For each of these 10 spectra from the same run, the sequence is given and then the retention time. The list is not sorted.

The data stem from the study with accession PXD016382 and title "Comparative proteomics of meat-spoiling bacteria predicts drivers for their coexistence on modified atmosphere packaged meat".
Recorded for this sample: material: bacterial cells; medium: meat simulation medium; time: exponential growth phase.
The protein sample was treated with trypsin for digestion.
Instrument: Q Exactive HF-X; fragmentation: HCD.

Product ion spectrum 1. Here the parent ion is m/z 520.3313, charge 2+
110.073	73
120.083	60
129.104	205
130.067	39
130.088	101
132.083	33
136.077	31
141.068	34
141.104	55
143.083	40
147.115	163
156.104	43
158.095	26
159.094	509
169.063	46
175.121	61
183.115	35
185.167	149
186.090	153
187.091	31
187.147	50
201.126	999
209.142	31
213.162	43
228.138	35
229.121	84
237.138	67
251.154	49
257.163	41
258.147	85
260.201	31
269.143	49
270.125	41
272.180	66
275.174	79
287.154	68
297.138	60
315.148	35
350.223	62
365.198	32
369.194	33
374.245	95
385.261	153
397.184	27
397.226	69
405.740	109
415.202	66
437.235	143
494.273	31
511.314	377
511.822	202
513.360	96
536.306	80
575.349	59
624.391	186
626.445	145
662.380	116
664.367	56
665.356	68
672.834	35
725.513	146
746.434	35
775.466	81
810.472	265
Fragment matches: 175.121 is y1, 385.261 is y3, 513.360 is y4, 626.445 is y5, 725.513 is y6, 315.148 is b2, 158.095 is y1-NH3, 297.138 is b2-H2O, 287.154 is a2, 511.822 is p-NH3²⁺, 159.094 is immonium W
Sequence: QWVLKPLR
Posterior probability: 0.99
Retention time: 44.2 min

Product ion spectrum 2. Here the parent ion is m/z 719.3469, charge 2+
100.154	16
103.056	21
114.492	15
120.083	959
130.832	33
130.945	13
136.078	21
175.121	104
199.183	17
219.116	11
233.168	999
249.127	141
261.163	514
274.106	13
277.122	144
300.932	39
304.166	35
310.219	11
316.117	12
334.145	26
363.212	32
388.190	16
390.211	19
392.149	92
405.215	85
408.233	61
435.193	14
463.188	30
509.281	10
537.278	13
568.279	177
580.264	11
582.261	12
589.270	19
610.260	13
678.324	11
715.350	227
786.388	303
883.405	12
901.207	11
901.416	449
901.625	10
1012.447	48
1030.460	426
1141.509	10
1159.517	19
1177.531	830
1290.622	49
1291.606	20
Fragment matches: 175.121 is y1, 304.166 is y2, 405.215 is y3, 568.279 is y4, 715.350 is y5, 786.388 is y6, 901.416 is y7, 1030.460 is y8, 1177.531 is y9, 589.270 is y9²⁺, 1290.622 is y10, 261.163 is b2, 408.233 is b3, 537.278 is b4, 388.190 is y3-NH3, 883.405 is y7-H2O, 1012.447 is y8-H2O, 1159.517 is y9-H2O, 580.264 is y9-H2O²⁺, 233.168 is a2, 509.281 is a4, 219.116 is int AF, 249.127 is int FE-CO, 277.122 is int FE, 316.117 is int EDA, 334.145 is int DAF, 392.149 is int FED, 463.188 is int FEDA, 120.083 is immonium F, 136.078 is immonium Y
Sequence: FLFEDAFYTER
Posterior probability: 0.99
Retention time: 58.4 min

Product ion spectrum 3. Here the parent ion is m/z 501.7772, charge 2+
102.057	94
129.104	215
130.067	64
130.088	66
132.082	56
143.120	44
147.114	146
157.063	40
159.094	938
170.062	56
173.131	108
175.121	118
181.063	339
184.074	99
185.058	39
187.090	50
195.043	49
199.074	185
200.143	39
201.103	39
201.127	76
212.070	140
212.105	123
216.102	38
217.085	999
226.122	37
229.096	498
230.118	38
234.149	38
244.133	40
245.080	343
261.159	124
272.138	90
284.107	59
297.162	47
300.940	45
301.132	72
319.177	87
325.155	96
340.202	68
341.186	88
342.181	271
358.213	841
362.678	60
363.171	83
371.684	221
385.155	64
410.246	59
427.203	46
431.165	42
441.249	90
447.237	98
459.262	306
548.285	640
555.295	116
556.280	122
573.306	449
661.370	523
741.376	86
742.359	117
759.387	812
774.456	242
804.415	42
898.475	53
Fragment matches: 175.121 is y1, 319.177 is y3, 447.237 is y4, 548.285 is y5, 661.370 is y6, 774.456 is y7, 229.096 is b2, 342.181 is b3, 212.070 is b2-NH3, 325.155 is b3-NH3, 201.103 is a2
Sequence: NNLITQGSR
Posterior probability: 0.99
Likely also present: DEWNTPNK/2 at m/z 502.23, with 147.114 is y1, 245.080 is b2, 261.159 is y2, 358.213 is y3, 431.165 is b3, 459.262 is y4, 573.306 is y5, 759.387 is y6
Retention time: 30.0 min

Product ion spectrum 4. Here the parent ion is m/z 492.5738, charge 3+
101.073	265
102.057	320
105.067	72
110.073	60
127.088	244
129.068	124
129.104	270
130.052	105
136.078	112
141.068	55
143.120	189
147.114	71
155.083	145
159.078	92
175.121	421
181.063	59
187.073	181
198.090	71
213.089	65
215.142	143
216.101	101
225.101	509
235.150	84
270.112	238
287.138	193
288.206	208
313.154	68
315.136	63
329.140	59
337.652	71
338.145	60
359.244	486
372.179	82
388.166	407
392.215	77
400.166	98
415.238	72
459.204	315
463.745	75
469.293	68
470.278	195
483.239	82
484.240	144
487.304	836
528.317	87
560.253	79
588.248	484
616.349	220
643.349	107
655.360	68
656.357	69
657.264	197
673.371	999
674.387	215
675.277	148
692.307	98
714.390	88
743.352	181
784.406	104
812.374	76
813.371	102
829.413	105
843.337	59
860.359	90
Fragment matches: 175.121 is y1, 288.206 is y2, 359.244 is y3, 487.304 is y4, 616.349 is y5, 673.371 is y6, 225.101 is b2, 388.166 is b3, 459.204 is b4, 588.248 is b5, 675.277 is b6, 338.145 is b6²⁺, 860.359 is b8, 469.293 is y4-H2O, 470.278 is y4-NH3, 655.360 is y6-H2O, 784.406 is y7-NH3, 392.215 is y7-H2O²⁺, 657.264 is b6-H2O, 329.140 is b6-H2O²⁺, 843.337 is b8-NH3, 560.253 is a5, 159.078 is int GE-CO, 187.073 is int GE, 198.090 is int SQ-H2O, 216.101 is int SQ, 315.136 is int QGE, 101.073 is immonium Q, 102.057 is immonium E, 110.073 is immonium H, 136.078 is immonium Y
Sequence: SHYAESQGEQALR
Posterior probability: 0.99
Retention time: 27.2 min

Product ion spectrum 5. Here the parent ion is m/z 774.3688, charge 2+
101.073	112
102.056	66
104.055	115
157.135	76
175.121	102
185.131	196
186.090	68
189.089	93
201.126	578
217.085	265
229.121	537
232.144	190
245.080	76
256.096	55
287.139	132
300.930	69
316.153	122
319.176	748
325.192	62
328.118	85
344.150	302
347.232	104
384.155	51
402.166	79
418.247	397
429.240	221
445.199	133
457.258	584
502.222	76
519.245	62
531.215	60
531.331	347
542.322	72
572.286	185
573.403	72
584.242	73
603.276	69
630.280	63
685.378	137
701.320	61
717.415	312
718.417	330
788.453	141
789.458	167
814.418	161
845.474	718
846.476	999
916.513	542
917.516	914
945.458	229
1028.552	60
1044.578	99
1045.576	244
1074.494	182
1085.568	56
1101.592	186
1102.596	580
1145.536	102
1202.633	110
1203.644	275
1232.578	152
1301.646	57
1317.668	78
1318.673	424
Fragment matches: 175.121 is y1, 232.144 is y2, 457.258 is y4, 572.286 is y5, 685.378 is y6, 814.418 is y7, 945.458 is y8, 1074.494 is y9, 1145.536 is y10, 1232.578 is y11, 185.131 is b2, 157.135 is a2, 101.073 is immonium Q, 102.056 is immonium E, 104.055 is immonium M
Sequence: LAMSAEMEIDPQGR
Posterior probability: 0.90
Likely also present: VEDTGQAGAWLVSGR/2 at m/z 773.40, with 229.121 is b2, 319.176 is y3, 344.150 is b3, 418.247 is y4, 445.199 is b4, 502.222 is b5, 531.331 is y5, 630.280 is b6, 701.320 is b7, 717.415 is y6, 788.453 is y7, 845.474 is y8, 916.513 is y9, 1044.578 is y10, 1101.592 is y11, 1317.668 is y13
Retention time: 47.1 min

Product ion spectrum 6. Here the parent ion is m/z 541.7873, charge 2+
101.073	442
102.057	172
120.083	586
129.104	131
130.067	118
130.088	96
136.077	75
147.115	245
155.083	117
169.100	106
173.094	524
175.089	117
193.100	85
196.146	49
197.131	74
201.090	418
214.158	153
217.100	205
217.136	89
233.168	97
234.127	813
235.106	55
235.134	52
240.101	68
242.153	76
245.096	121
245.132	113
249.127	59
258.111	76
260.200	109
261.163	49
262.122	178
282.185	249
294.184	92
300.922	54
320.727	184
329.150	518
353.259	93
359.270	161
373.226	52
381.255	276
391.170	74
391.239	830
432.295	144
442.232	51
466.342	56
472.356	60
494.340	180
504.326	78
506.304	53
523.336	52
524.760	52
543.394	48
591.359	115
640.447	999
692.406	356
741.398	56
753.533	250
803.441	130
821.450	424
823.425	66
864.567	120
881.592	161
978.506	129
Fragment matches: 147.115 is y1, 294.184 is y2, 391.239 is y3, 504.326 is y4, 591.359 is y5, 692.406 is y6, 821.450 is y7, 262.122 is b2, 391.170 is b3, 129.104 is y1-H2O, 130.088 is y1-NH3, 373.226 is y3-H2O, 803.441 is y7-H2O, 245.096 is b2-NH3, 234.127 is a2, 102.057 is immonium E, 120.083 is immonium F
Sequence: NFETSLPFK
Posterior probability: 0.99
Retention time: 50.8 min

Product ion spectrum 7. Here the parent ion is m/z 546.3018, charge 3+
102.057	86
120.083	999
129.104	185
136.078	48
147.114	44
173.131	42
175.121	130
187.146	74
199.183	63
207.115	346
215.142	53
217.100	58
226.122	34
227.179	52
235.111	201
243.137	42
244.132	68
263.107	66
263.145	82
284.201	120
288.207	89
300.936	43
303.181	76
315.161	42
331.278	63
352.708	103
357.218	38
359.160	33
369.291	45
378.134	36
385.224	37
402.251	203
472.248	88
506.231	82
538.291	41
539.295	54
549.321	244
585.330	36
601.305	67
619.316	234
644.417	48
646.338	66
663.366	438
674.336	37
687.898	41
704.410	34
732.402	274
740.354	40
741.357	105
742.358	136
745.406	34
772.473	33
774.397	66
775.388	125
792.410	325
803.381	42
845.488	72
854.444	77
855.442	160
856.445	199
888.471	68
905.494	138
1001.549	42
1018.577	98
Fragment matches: 175.121 is y1, 288.207 is y2, 402.251 is y3, 549.321 is y4, 663.366 is y5, 792.410 is y6, 905.494 is y7, 1018.577 is y8, 687.898 is y11²⁺, 263.107 is b2, 378.134 is b3, 506.231 is b4, 619.316 is b5, 732.402 is b6, 845.488 is b7, 385.224 is y3-NH3, 646.338 is y5-NH3, 774.397 is y6-H2O, 775.388 is y6-NH3, 888.471 is y7-NH3, 1001.549 is y8-NH3, 601.305 is b5-H2O, 235.111 is a2, 704.410 is a6, 199.183 is int II-CO, 215.142 is int LE-CO, 227.179 is int II, 243.137 is int LE, 244.132 is int DK, 357.218 is int DKI, 359.160 is int DDK, 472.248 is int DDKI, 102.057 is immonium E, 120.083 is immonium F
Sequence: FDDKIILENFNLR
Posterior probability: 0.99
Retention time: 56.8 min

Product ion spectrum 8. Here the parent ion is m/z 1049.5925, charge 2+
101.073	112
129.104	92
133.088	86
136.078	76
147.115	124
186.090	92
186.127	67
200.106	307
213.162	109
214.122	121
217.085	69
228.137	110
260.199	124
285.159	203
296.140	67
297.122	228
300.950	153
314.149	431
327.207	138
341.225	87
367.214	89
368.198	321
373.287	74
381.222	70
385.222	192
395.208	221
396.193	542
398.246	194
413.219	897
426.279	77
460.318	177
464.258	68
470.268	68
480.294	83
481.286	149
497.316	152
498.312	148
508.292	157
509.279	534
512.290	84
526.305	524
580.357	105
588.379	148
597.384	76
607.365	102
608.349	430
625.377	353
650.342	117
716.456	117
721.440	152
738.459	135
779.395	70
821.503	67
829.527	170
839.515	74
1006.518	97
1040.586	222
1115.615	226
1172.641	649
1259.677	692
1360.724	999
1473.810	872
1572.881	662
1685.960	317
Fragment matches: 147.115 is y1, 260.199 is y2, 373.287 is y3, 460.318 is y4, 588.379 is y5, 829.527 is y7, 1115.615 is y10, 1172.641 is y11, 1259.677 is y12, 1360.724 is y13, 1473.810 is y14, 1572.881 is y15, 1685.960 is y16, 200.106 is b2, 314.149 is b3, 413.219 is b4, 526.305 is b5, 625.377 is b6, 738.459 is b7, 839.515 is b8, 1040.586 is b11, 129.104 is y1-H2O, 296.140 is b3-H2O, 297.122 is b3-NH3, 395.208 is b4-H2O, 396.193 is b4-NH3, 508.292 is b5-H2O, 509.279 is b5-NH3, 607.365 is b6-H2O, 608.349 is b6-NH3, 721.440 is b7-NH3, 821.503 is b8-H2O, 101.073 is a1, 385.222 is a4, 498.312 is a5, 186.090 is int AN, 186.127 is int NV-CO, 213.162 is int VI, 214.122 is int NV, 285.159 is int ANV, 327.207 is int NVI, 398.246 is int ANVI, 426.279 is int NVIV
Sequence: QANVIVLTSGGNDLQQSLLK
Posterior probability: 0.99
Retention time: 55.6 min

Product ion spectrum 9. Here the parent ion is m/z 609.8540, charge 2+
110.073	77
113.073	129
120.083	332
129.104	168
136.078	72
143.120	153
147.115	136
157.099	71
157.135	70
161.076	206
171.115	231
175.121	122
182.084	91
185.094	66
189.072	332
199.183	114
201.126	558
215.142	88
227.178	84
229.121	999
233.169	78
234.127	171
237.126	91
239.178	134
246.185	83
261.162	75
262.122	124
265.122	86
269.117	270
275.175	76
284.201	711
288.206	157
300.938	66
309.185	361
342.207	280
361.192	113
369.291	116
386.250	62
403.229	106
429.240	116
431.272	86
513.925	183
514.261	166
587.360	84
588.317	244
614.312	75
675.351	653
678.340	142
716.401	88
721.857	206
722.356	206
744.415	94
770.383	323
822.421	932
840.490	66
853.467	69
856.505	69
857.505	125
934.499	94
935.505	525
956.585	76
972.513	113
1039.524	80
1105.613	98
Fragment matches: 147.115 is y1, 275.175 is y2, 588.317 is y6, 675.351 is y7, 822.421 is y8, 935.505 is y9, 1105.613 is y11, 171.115 is b2, 284.201 is b3, 129.104 is y1-H2O, 143.120 is a2, 431.272 is int GILF, 120.083 is immonium F
Sequence: LGILFSGQGAQK
Posterior probability: 0.99
Likely also present: GMVPSGASTGEHEAVELR/3 at m/z 609.64, with 175.121 is y1, 189.072 is b2, 288.206 is y2, 587.360 is y5, 716.401 is y6, 853.467 is y7, 1039.524 is y9
Retention time: 48.9 min

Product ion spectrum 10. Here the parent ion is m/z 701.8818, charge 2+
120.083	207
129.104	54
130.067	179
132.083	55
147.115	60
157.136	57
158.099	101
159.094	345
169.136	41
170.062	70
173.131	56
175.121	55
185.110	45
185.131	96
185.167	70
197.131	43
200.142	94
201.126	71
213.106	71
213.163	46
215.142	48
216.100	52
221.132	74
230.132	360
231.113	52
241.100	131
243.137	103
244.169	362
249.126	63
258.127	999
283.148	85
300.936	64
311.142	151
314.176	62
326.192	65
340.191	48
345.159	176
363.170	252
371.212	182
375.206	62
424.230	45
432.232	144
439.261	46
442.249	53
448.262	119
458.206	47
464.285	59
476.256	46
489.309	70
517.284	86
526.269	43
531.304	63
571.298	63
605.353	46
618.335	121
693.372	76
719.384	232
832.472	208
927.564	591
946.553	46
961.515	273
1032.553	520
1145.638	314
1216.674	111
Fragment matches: 147.115 is y1, 244.169 is y2, 432.232 is y4, 531.304 is y5, 618.335 is y6, 719.384 is y7, 832.472 is y8, 961.515 is y9, 1032.553 is y10, 1145.638 is y11, 1216.674 is y12, 258.127 is b2, 371.212 is b3, 442.249 is b4, 571.298 is b5, 129.104 is y1-H2O, 230.132 is a2, 693.372 is p-NH3²⁺, 157.136 is int AI-CO, 185.131 is int AI, 197.131 is int LT-H2O, 215.142 is int LT, 243.137 is int EL, 314.176 is int IAE, 159.094 is immonium W
Sequence: WAIAELTSVGMPK
Posterior probability: 0.99
Likely also present: FTNIPELVTQLK/2 at m/z 701.91, with 249.126 is b2, 363.170 is b3, 476.256 is b4, 489.309 is y4, 927.564 is y8
Retention time: 58.0 min